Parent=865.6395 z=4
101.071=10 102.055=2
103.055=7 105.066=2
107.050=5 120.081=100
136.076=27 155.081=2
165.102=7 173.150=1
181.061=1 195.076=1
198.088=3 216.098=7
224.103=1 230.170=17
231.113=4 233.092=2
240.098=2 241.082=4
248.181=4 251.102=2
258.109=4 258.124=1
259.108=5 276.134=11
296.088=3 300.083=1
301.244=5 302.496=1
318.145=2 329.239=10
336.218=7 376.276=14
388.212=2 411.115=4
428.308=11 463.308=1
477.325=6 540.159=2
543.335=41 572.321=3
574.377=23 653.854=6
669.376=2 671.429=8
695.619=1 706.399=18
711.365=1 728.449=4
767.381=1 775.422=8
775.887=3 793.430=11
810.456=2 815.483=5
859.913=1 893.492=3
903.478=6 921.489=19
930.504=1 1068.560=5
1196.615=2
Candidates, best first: none found
Neutral mass: 3458.529 Da

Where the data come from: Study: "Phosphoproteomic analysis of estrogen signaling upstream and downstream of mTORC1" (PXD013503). The sample was obtained from Homo sapiens. Sample conditions: strain: MCF-7; material: cells; mixed conditions: estrogen; estrogen plus rapamycin. The peptides were measured on Q Exactive.